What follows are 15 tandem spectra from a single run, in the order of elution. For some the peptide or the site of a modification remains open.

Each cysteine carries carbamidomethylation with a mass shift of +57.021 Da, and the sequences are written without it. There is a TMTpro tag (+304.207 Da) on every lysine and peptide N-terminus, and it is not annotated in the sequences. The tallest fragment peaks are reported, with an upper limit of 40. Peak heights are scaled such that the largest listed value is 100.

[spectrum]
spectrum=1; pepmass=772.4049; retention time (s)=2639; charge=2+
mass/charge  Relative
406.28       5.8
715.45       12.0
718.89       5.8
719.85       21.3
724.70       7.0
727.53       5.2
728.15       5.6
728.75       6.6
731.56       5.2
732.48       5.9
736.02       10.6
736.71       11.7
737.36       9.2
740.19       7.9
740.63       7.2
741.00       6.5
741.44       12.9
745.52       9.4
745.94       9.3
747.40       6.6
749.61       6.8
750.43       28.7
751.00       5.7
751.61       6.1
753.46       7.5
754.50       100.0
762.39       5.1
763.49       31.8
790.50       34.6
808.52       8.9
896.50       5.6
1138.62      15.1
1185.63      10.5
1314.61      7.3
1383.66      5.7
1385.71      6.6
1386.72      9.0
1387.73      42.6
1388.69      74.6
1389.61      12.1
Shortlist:
1. TGGYNVSTTPSR [0.70]
Fragment ions:
ion	m/z
b1	406.28
y7	747.40
prec-H2O 2+	763.49
b6	896.50
y11	1138.62
b9	1185.63

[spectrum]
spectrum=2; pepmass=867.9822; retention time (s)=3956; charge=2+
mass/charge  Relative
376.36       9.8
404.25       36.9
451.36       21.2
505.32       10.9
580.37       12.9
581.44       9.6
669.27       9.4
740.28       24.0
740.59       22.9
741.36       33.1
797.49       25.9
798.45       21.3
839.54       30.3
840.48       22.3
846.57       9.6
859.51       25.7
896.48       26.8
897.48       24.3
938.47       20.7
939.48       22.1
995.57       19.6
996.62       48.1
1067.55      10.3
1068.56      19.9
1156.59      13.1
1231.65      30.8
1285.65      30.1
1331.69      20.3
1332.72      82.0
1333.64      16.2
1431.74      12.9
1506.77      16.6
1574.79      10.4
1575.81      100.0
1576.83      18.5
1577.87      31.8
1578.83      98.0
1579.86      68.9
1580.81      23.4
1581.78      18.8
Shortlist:
1. VTYEVVCEK [0.99]
Fragment ions:
ion	m/z
a1	376.36
b1	404.25
y1	451.36
b2	505.32
y2	580.37
y3	740.28
b4	797.49
y4	839.54
b5	896.48
y5	938.47
b6	995.57
y6	1067.55
y8	1331.69

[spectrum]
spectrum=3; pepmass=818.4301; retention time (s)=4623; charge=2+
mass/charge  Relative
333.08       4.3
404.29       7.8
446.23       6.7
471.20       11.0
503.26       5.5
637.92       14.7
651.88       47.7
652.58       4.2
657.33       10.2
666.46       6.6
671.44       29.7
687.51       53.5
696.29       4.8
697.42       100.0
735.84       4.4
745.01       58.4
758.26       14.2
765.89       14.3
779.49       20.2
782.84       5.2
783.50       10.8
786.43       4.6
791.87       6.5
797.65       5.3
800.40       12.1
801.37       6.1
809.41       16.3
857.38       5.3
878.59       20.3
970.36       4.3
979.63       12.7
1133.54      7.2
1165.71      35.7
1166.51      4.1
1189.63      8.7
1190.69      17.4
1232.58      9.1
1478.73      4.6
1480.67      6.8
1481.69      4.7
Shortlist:
1. VVYLVTGEHADE [0.99]
Fragment ions:
ion	m/z
b1	404.29
y4	471.20
b2	503.26
b9 2+	651.88
y6	657.33
b3	666.46
b10 2+	687.51
b11 2+	745.01
y7	758.26
b4	779.49
prec-H2O 2+	809.41
y8	857.38
b5	878.59
y9	970.36
b6	979.63
y10	1133.54
b8	1165.71
b8 M+1	1166.51
y11	1232.58

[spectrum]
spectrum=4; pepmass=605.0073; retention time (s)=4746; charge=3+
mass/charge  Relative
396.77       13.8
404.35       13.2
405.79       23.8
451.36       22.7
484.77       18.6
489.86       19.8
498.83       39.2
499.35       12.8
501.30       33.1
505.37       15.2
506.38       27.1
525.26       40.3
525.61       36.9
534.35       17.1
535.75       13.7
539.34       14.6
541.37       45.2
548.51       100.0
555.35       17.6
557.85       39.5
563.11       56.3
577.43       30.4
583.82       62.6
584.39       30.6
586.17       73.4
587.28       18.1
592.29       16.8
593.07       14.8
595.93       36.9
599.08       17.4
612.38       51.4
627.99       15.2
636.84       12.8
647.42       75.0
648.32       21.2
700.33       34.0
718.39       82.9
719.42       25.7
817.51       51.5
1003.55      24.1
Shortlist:
1. VHAPTWVAPEVFR [0.99]
Fragment ions:
ion	m/z
b1	404.35
b5 2+	405.79
b6-H2O 2+	489.86
b6 2+	498.83
b7-H2O 2+	539.34
b2	541.37
b7 2+	548.51
b8 2+	583.82
y10-H2O 2+	592.29
prec-H2O 3+	599.08
b3	612.38
y11-H2O 2+	627.99
y11 2+	636.84
y5	647.42
y5 M+1	648.32
y6	718.39
y6 M+1	719.42
y7	817.51
y8	1003.55

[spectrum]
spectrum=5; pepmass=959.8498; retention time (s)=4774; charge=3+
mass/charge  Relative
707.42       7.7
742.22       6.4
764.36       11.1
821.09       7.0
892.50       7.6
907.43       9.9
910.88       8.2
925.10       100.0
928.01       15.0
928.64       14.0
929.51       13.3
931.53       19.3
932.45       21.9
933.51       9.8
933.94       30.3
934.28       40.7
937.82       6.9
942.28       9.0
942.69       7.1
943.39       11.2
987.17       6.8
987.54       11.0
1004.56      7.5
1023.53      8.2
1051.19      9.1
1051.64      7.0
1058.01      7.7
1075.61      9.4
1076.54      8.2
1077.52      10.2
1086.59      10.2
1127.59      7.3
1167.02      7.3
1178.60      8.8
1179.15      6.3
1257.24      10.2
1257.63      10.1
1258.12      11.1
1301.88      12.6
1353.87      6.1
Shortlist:
1. AEAQNIPVGSTTAGSIAVAAESTVATR at M+1 [0.60]
Fragment ions:
ion	m/z
b16-H2O 2+	892.50
y20 2+	925.10
b17-H2O 2+	928.01
b6	931.53
y10-NH3	987.54
y10	1004.56
y11	1075.61
b8	1127.59

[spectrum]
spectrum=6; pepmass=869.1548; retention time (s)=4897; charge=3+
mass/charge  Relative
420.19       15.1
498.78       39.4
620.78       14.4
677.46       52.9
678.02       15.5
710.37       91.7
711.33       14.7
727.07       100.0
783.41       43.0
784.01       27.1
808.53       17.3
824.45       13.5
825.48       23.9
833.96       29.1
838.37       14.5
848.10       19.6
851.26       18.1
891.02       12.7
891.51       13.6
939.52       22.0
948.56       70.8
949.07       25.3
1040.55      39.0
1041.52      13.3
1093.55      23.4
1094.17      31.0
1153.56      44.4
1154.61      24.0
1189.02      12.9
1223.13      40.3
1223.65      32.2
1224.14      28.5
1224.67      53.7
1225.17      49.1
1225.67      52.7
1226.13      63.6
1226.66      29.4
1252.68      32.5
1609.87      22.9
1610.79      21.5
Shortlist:
1. DSGKPFLVLTNN[Deamidated]SIYTAR [0.85]
2. DSGKPFLVLTN[Deamidated]NSIYTAR [0.15]
These differ only in where the modification sits.
Fragment ions, taking the likeliest candidate:
ion	m/z
b1	420.19
b4 2+	498.78
b6 2+	620.78
b7 2+	677.46
y6	710.37
y6 M+1	711.33
b8 2+	727.07
b9 2+	783.41
y7	825.48
b10 2+	833.96
b11 2+	891.51
y8	939.52
b12 2+	948.56
y9	1040.55
y9 M+1	1041.52
y17 2+ or b5	1093.55
y10	1153.56
y10 M+1	1154.61
b6-NH3	1223.65
y11	1252.68
y14	1609.87
y14 M+1	1610.79

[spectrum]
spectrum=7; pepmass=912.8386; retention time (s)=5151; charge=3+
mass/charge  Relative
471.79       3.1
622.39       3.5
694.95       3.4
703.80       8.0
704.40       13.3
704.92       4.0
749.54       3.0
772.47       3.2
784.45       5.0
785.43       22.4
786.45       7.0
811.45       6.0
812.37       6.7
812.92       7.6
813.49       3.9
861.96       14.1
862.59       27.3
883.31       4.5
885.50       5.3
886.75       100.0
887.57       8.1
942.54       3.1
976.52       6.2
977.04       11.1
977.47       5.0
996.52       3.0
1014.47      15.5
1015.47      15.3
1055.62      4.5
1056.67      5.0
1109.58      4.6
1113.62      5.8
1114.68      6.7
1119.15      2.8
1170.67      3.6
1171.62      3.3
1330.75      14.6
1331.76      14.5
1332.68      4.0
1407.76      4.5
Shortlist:
1. PAVTVLGIDCPPVVGATPSVQAGAR [0.90]
Fragment ions:
ion	m/z
y15-H2O 2+	694.95
y15 2+	703.80
b5	772.47
y8	785.43
y8 M+1	786.45
b13 2+	812.37
b14 2+	861.96
b6	885.50
b7	942.54
b17 2+	977.04
y11-H2O	996.52
y11	1014.47
b8	1055.62
y12	1113.62
b9	1170.67
b9 M+1	1171.62
b10	1330.75
b10 M+1	1331.76

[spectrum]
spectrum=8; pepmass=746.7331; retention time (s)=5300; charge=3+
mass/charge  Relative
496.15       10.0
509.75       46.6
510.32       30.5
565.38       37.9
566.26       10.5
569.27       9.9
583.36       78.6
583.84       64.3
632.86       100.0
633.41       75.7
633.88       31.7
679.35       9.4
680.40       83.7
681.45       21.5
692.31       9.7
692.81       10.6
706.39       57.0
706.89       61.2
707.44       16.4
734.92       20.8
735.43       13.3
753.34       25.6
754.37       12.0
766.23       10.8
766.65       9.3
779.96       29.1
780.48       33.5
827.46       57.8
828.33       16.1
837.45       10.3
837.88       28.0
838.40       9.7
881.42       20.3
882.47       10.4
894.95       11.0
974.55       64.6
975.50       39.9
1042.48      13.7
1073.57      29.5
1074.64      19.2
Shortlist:
1. VFSDQHFVFFN[Deamidated]NK [0.98]
Fragment ions:
ion	m/z
y9 3+	496.15
b6 2+	509.75
y2	565.38
y2 M+1	566.26
b7 2+	583.36
b8 2+	632.86
y8 2+	679.35
y3	680.40
y3 M+1	681.45
b9 2+	706.39
b4-H2O	735.43
b4	753.34
b4 M+1	754.37
b10 2+	779.96
y4	827.46
y4 M+1	828.33
b11 2+	837.88
b5	881.42
b5 M+1	882.47
y5	974.55
y5 M+1	975.50
y6	1073.57
y6 M+1	1074.64

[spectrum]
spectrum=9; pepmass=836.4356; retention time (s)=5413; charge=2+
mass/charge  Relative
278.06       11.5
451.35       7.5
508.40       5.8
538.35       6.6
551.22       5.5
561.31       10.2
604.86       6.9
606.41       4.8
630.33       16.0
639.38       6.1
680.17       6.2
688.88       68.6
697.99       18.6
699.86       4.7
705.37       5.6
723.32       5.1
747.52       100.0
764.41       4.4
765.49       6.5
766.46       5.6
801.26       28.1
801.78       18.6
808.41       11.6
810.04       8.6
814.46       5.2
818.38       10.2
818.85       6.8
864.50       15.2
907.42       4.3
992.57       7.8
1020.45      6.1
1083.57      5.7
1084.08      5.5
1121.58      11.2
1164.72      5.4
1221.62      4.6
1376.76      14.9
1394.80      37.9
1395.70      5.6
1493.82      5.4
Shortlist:
1. FAELVGAESSVVC [0.99]
Fragment ions:
ion	m/z
y2	278.06
y5	551.22
y6	680.17
b4-H2O	747.52
b4	765.49
y8	808.41
b5	864.50
y9	907.42
b7	992.57
y10	1020.45
b8	1121.58
b11-H2O	1376.76
b11	1394.80
b11 M+1	1395.70
b12	1493.82

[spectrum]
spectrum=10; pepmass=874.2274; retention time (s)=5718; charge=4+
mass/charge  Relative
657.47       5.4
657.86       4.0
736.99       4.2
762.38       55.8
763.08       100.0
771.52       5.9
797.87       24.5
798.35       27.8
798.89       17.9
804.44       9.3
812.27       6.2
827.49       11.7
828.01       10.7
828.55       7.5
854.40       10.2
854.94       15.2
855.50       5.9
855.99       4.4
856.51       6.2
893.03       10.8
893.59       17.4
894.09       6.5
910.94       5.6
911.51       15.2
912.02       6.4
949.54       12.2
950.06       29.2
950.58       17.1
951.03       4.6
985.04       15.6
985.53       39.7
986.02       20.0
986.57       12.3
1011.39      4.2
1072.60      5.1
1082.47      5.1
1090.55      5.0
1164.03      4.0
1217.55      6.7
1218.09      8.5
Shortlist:
1. WITVGPVGQAGTSILLAPPAADPGITEDERR at M+2 [0.90]
Fragment ions:
ion	m/z
y14 2+	762.38
y15 2+	798.35
b4	804.44
y16 2+	854.40
b15 2+	893.03
y17 2+	910.94
b16 2+	949.54
b17 2+	985.53
y9	1072.60
y24 2+	1218.09

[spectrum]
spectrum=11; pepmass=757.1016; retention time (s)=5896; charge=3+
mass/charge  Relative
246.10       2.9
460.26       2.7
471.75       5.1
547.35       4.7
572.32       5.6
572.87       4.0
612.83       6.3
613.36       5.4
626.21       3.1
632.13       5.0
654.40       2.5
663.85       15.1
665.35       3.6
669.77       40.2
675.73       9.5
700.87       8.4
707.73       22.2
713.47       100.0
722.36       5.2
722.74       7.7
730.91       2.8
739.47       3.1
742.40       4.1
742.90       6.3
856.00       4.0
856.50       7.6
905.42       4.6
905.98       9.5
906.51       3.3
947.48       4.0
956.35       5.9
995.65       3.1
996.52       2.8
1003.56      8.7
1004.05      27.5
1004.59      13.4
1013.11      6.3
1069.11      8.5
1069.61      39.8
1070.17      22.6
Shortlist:
1. QNPGQLNSVQLNIVTLIN [0.60]
Fragment ions:
ion	m/z
y2	246.10
y4	460.26
b2	547.35
b9-H2O 2+	612.83
y6-H2O	654.40
b11 2+	742.40
b13 2+	856.00
b14 2+	905.98
b16-H2O 2+	1003.56
b17 2+	1069.61

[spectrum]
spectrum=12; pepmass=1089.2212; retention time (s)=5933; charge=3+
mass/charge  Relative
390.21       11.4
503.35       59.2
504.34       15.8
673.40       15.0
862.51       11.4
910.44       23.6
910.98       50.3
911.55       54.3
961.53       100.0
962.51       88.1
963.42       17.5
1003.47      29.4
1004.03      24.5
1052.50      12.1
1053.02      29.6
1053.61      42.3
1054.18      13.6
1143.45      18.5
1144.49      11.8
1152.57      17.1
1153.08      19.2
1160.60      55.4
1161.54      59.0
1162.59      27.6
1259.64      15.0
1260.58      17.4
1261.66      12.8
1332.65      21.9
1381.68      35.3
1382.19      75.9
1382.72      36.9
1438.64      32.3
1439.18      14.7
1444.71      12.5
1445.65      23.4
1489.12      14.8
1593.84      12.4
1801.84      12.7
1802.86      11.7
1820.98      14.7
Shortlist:
1. WGGVSAVPYEELN[Deamidated]LGGAVGDDAEAVLTNR at M+1 [0.75]
2. WGGVSAVPYEELNLGGAVGDDAEAVLTNR at M+2 [0.10]
Either deamidation, or the instrument picked a heavier isotope.
Fragment ions, taking the likeliest candidate:
ion	m/z
y3	390.21
y4	503.35
y4 M+1	504.34
y6	673.40
b6	862.51
b14 2+	910.98
b7	961.53
b17 2+	1003.47
b18 2+	1053.02
y11-NH3 or y22-H2O 2+	1143.45
y22 2+	1152.57
y11	1160.60
y12	1259.64
b25 2+	1381.68
b26 2+	1438.64
y15	1444.71
b27 2+	1489.12
b14	1820.98

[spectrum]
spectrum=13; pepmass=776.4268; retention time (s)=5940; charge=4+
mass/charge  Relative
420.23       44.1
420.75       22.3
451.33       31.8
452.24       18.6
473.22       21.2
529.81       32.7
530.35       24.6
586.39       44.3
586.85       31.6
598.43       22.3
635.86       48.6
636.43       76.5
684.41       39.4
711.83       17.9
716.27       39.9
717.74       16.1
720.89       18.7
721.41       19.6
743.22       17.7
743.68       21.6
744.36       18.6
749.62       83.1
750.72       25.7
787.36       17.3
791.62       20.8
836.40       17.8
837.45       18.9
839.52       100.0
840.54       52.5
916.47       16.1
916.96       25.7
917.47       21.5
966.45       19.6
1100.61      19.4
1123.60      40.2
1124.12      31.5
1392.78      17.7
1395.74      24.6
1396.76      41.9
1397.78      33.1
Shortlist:
1. AAIDGAAAILVCTPEYAGTLPGSFK at M+1 [0.90]
Fragment ions:
ion	m/z
y5 2+	420.23
y1	451.33
y2	598.43
b12 2+	716.27
y13 2+	836.40
y5	839.52
y5 M+1	840.54
y14 2+	916.96
a8	917.47
y15 2+	966.45

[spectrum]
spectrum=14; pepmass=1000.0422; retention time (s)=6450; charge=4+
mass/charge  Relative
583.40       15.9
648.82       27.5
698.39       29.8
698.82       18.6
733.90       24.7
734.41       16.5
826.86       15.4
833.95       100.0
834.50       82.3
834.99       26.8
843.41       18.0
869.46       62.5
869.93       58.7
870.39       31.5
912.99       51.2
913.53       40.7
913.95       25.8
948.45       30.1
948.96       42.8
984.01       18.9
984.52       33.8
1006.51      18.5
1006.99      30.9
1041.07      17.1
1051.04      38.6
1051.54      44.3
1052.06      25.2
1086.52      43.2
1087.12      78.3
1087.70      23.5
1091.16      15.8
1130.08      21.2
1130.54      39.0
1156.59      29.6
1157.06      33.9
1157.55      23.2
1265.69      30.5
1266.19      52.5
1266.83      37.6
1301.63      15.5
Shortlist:
1. EGSYVITELVAGEYTLAASAPAFRPAALPVSVQASR at M+1 [0.90]
Fragment ions:
ion	m/z
b9 2+	648.82
b10 2+	698.39
b11 2+	733.90
y16 2+	833.95
y8	843.41
y17 2+	869.46
y18 2+	912.99
y19 2+	948.96
y20 2+	984.52
y21 2+	1041.07
b18 2+	1086.52
y22 2+	1091.16
b19 2+	1130.54
b20-H2O 2+	1156.59
y25 2+	1265.69
y26 2+	1301.63

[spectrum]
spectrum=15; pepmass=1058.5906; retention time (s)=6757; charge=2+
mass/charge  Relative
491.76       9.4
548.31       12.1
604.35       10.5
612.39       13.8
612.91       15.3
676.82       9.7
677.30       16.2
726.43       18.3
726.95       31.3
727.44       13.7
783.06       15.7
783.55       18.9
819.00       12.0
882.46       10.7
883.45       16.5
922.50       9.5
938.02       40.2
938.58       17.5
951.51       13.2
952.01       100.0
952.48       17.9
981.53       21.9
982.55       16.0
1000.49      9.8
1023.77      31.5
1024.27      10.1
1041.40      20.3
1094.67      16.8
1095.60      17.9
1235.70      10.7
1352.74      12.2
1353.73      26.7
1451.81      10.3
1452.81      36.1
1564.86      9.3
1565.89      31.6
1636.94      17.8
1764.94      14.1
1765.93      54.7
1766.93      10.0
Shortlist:
1. TVVYDVLEEVIAEHPV [0.90]
Fragment ions:
ion	m/z
b3	604.35
b5	882.46
b14 2+	952.01
b6	981.53
b6 M+1	982.55
b7	1094.67
b9	1352.74
b10	1451.81
b11	1564.86
b13	1764.94

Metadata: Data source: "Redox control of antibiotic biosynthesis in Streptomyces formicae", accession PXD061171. The sample was taken from Streptomyces formicae. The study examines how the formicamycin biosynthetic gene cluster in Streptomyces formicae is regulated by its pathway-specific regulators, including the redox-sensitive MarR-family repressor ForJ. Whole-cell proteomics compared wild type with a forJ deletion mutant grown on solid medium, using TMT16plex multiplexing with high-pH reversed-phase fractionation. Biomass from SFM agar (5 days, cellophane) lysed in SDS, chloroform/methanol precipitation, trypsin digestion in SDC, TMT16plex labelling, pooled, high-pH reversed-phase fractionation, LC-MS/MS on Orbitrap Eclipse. Recorded for this sample: material: whole-cell biomass; medium: SFM agar; time: 5 days growth. Peptides were generated by digestion with trypsin. Data were collected with CID fragmentation on Orbitrap Eclipse. Expect fragment mass errors of up to 0.5 m/z.